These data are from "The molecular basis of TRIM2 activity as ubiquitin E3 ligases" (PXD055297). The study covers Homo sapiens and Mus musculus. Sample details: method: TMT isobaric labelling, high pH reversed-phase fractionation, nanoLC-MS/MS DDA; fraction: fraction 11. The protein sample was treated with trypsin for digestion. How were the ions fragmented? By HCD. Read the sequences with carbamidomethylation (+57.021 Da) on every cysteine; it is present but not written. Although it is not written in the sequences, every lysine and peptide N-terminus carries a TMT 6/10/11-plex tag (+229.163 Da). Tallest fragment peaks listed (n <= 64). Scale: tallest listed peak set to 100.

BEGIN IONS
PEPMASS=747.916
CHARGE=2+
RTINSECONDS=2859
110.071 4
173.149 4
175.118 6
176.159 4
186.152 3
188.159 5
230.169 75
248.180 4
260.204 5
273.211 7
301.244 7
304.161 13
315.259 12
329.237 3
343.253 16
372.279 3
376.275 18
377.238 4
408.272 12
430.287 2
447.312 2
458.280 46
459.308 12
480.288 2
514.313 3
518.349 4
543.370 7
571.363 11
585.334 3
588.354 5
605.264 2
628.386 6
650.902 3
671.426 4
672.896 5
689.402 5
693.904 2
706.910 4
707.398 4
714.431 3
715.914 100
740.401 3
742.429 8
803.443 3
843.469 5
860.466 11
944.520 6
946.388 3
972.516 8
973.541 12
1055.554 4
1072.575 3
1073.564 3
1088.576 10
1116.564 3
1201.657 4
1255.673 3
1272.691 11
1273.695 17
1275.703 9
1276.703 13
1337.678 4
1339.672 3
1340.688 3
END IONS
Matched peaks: tag ion = 230.169 | a1 = 315.259 | b1 = 343.253 | y1 = 376.275 | a2 = 430.287 | b2 = 458.280 | y2-CH4SO = 459.308 | a3 = 543.370 | b3 = 571.363 | y3-CH4SO = 588.354 | b4 = 628.386 | y4-CH4SO = 689.402 | a5 = 714.431 | prec-CH4SO++ = 715.914 | b5 = 742.429 | y5-CH4SO = 803.443 | b6 = 843.469 | y6-CH4SO = 860.466 | a7 = 944.520 | b7 = 972.516 | b8-CH4SO = 1055.554 | y8-CH4SO = 1088.576
Peptide call: LDIGNTEM(+15.99)K
Assignment confidence: 99%
Intensity explained: 63% | Bonds covered: 8 of 8 | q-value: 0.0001 | Protein: B-cell receptor-associated protein 31 (Bcap31, Q61335) | Taxon: Mus musculus | Neutral mass: 1493.817 Da | Order taken from the database: none